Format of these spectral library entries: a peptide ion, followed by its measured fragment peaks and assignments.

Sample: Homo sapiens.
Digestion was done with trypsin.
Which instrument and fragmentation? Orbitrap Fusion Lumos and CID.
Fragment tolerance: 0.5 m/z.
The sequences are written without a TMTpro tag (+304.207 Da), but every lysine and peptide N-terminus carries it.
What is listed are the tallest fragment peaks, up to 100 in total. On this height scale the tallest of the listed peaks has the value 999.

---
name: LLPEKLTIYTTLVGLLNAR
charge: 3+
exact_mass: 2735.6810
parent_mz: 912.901
Mz: [1291.55, 1289.44, 1292.43, 1290.55, 1104.09, 759.42, 702.71, 989.84, 1288.67, 1220.74, 1221.76, 1160.70, 1104.78, 840.78, 643.45, 932.90, 1048.06, 531.49, 1058.79, 750.32, 595.62, 1057.57, 418.34, 841.59, 742.50, 451.32, 893.58, 1076.82, 1150.74, 1254.81, 998.34, 605.48, 890.87, 990.82, 866.26, 901.51, 1041.93, 891.84, 652.56, 1282.52, 855.63, 902.45, 1334.73, 957.53, 644.49, 680.47, 548.44, 816.84, 988.86, 1435.80, 992.68, 1161.44, 898.72, 743.46, 943.30, 984.69, 651.88, 882.34, 933.57, 951.69, 858.59, 885.05, 956.39, 694.09, 1434.80, 1253.44, 1055.17, 1333.76, 1087.36, 1095.77, 1222.74, 693.43, 999.27, 703.73, 1001.18, 991.61, 873.34, 1023.16, 896.77, 952.64, 1010.34, 897.82, 857.67, 899.80, 1144.84, 1280.61, 1058.18, 1113.68, 947.44, 837.29, 879.82, 853.66, 826.51, 1042.76, 1002.17, 808.62, 979.71, 1048.74, 1283.41, 1061.81]
h: [999, 835, 670, 661, 657, 505, 415, 381, 353, 341, 322, 297, 273, 270, 267, 258, 246, 242, 223, 222, 218, 207, 206, 198, 180, 178, 176, 173, 173, 168, 166, 164, 162, 160, 160, 160, 157, 147, 145, 142, 139, 138, 137, 135, 134, 133, 133, 133, 131, 130, 130, 128, 126, 126, 125, 124, 123, 122, 118, 118, 117, 117, 112, 111, 111, 110, 109, 106, 106, 105, 105, 103, 101, 100, 99, 99, 98, 97, 96, 95, 95, 95, 94, 92, 92, 92, 92, 91, 90, 88, 88, 87, 87, 87, 86, 86, 85, 85, 83, 83]
annotation: [null, null, null, null, "y17 2+", "b8 2+", "b7 2+", null, null, "y11", "y11 13C", null, null, "b9 2+", "y6", null, null, "b2", null, null, "b5 2+", null, "b1", null, "y7", null, null, null, null, null, "b12 2+", null, null, null, null, null, null, null, null, null, "y8", null, null, null, "y6 13C", null, null, null, null, null, null, null, null, null, null, null, null, null, null, null, null, null, null, null, "y13", null, "y16 2+", "y12", null, null, null, null, null, null, null, null, null, null, null, null, null, null, null, null, null, null, null, null, null, null, null, null, null, null, null, null, null, null, null, null]
Chance of being right: 0.99

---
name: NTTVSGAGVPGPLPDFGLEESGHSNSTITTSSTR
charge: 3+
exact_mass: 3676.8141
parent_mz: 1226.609
Mz: [1294.49, 1091.61, 1295.26, 1092.62, 1112.23, 1150.21, 1169.65, 1006.65, 992.55, 1154.66, 1285.45, 1209.38, 1113.09, 1177.71, 1762.65, 1503.48, 1155.64, 1286.22, 1196.66, 1308.33, 1189.05, 1005.94, 1127.75, 1195.65, 993.58, 1063.63, 1151.18, 1200.20, 927.67, 1183.76, 1377.74, 1180.88, 1309.30, 1760.48, 1759.55, 720.46, 1195.04, 1436.72, 1455.82, 1093.68, 1205.51, 1307.45, 1172.92, 1514.18, 1372.48, 1761.59, 1504.38, 1206.54, 935.52, 1181.53, 1182.72, 1176.87, 1145.74, 1147.31, 1186.85, 1435.70, 1456.88, 652.42, 1144.82, 1073.67, 1064.53, 1103.69, 1296.33, 1479.98, 1165.85, 1301.65, 1067.65, 1009.53, 1753.51, 1457.83, 1126.77, 1210.59, 936.44, 1564.77, 1207.39, 1188.26, 1190.03, 1663.98, 1437.64, 1090.68, 1002.75, 1348.58, 1693.80, 1036.05, 1135.44, 1164.71, 1310.44, 1168.76, 1407.28, 1116.95, 1668.88, 866.51, 1134.73, 1173.73, 1750.89, 1023.75, 1535.69, 1119.83, 1505.46, 1277.30]
h: [999, 681, 603, 397, 325, 290, 229, 212, 185, 162, 147, 145, 140, 127, 126, 125, 124, 124, 117, 114, 110, 104, 104, 103, 102, 100, 100, 99, 98, 95, 93, 89, 89, 88, 84, 83, 82, 80, 78, 77, 76, 76, 75, 74, 73, 73, 73, 71, 71, 68, 68, 66, 66, 64, 64, 64, 63, 62, 62, 61, 61, 61, 60, 59, 57, 57, 57, 57, 57, 56, 55, 52, 52, 51, 50, 49, 49, 49, 49, 49, 48, 48, 47, 47, 46, 46, 44, 43, 43, 43, 42, 42, 42, 42, 42, 41, 41, 41, 39, 39]
annotation: ["y25 2+", "b9", null, "b9 13C", "y21 2+", null, null, null, "b8", "y11", null, null, null, null, null, null, "y11 13C", null, null, null, null, "y19 2+", null, null, "b8 13C", "y20 2+ or a9", null, null, "b17-H2O 2+", null, null, null, null, null, null, "b4", null, null, "b13", null, null, null, null, null, null, null, null, null, null, null, null, null, null, null, null, "y14", "b13 13C", "y6", null, "b9-H2O", null, null, null, "y30 2+", null, null, "y10", null, null, null, null, null, null, "y15", null, null, null, null, null, null, null, "y13", "y16", null, null, null, null, "y22 2+", null, null, null, "y8", null, null, null, null, null, null, null, null]
Chance of being right: 0.99